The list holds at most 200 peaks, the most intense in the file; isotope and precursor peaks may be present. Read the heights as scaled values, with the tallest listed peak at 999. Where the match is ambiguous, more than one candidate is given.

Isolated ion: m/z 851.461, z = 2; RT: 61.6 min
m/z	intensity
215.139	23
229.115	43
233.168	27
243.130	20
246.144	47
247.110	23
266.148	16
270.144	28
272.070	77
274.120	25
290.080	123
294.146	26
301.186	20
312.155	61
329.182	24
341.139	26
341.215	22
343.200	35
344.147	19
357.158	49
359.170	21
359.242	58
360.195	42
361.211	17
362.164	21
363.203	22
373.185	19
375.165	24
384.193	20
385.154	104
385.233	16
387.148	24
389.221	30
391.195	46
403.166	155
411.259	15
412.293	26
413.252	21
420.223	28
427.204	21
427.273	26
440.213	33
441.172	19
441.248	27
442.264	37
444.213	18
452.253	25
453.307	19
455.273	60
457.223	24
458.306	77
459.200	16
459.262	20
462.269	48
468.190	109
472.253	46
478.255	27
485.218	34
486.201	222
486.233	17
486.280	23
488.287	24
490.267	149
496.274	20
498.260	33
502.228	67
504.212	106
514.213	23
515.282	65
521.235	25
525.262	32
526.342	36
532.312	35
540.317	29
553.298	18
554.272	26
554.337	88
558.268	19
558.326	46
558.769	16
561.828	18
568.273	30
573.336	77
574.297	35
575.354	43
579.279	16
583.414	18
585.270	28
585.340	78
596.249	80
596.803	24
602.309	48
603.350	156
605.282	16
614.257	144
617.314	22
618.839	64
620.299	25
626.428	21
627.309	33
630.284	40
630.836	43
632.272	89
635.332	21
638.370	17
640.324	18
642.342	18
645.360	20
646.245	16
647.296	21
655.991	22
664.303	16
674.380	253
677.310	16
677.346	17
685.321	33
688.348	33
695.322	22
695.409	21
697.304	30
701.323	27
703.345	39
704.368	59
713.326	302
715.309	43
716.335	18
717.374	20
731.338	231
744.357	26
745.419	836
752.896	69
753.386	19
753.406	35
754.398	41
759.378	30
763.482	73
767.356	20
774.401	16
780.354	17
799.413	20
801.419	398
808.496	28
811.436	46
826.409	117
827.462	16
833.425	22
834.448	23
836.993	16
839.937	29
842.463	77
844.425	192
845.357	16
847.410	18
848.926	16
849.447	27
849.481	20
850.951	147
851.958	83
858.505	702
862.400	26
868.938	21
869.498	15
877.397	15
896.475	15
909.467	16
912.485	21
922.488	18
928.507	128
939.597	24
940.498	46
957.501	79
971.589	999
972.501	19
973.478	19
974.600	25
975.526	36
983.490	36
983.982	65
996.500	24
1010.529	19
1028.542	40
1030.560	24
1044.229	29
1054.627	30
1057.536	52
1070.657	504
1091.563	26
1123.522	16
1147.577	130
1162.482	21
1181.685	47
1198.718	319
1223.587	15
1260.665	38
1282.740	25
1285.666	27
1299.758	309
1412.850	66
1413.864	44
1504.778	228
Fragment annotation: 971.589 y(9)+; 745.419 y(7)+; 858.505 y(8)+; 1070.657 y(10)+; 1198.718 y(11)+; 1299.758 y(12)+; 713.326 b(6)-H2O+; 674.380 y(6)+; 731.338 b(6)+; 486.201 b(4)-H2O+; 844.425 b(7)+; 403.166 b(3)+; 614.257 b(5)-H2O+; 290.080 b(2)+; 826.409 b(7)-H2O+; 504.212 b(4)+; 385.154 b(3)-H2O+; 632.272 b(5)+; 957.501 b(8)+; 573.336 y(5)+; 458.306 y(4)+; 272.070 b(2)-H2O+; 842.463 p-H2O++; 1412.850 y(13)+; 359.242 y(3)+; 1181.685 y(11)-NH3+; 1413.864 y(13)+ 13C; 1028.542 b(9)+; 703.345 a(6)+; 442.264 LTQV internal; 343.200 LTQ internal; 274.120 C(+57.02)L internal; 1282.740 y(12)-NH3+; 375.165 a(3)+; 329.182 TQV internal; 215.139 LT internal; 341.215 QVL internal; 1010.529 b(9)-H2O+
Match: EC(+57.02)LTQVLIATDVIAR (near certain, 99%)
Molecular formula: C73H128N20O24S; Monoisotopic mass: 1700.9131 Da; Cleavages seen: 11 of 14; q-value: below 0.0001; Precursor neutral mass: 1700.907 Da; Residues whose order the peaks leave open: E1-C2, I13-R15
Likely interfering peptide: VPPFIGDTNLNLSWK/2 at m/z 850.95, with 420.223 y(3)+; 441.248 b(4)+; 554.337 b(5)+; 975.526 y(8)+; 1147.577 y(10)+; 1260.665 y(11)+; 1504.778 y(13)+

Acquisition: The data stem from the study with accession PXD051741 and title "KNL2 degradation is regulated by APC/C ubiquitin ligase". Species sampled: Arabidopsis thaliana. Conditions of this sample: extract: IgG bead affinity purification, in-gel tryptic digest. Enzyme: trypsin. What were the spectra measured on? maXis.